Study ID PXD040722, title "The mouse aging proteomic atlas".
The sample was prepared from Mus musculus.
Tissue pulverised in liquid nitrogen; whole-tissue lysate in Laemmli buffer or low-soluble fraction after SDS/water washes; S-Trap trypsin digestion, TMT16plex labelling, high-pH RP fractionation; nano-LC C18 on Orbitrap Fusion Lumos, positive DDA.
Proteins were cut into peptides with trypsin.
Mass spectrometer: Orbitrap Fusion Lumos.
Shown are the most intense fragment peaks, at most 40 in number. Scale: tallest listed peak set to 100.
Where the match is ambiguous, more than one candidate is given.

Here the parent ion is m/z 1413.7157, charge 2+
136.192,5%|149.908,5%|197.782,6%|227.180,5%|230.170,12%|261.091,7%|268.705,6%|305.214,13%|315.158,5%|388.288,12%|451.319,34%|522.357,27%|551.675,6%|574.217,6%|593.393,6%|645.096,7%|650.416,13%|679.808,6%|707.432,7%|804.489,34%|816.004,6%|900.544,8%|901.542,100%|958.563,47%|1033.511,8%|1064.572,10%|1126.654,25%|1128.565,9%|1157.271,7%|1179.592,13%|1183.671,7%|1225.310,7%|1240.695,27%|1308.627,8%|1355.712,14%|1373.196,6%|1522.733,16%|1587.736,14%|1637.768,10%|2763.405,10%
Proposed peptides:
  (ac)-AM(ox)NYSAK(tmtpro)DEVDGGPAGPPGGAAK(tmtpro) (99%)
Modifications: acetylation on the N-terminus, oxidation on M2, a TMTpro tag on K7 and a TMTpro tag on K23 | Chemical formula: C109[13C]14H194N28[15N]4O41S | Theoretical neutral mass: 2825.4151 Da | Explained intensity: 71% | Protein: Cell cycle control protein 50A (Tmem30a, Q8VEK0) | Measured neutral mass: 2825.417 Da
Marked peaks: 261.091 b2, 305.214 cleaved tag, 451.319 y1, 522.357 y2, 593.393 y3, 650.416 y4, 707.432 y5, 804.489 y6, 901.542 y7, 958.563 y8, 1064.572 b7-CH4SO, 1126.654 y10, 1128.565 b7, 1179.592 b8-CH4SO, 1183.671 y11, 1240.695 y12, 1355.712 y13, 1522.733 b11-CH4SO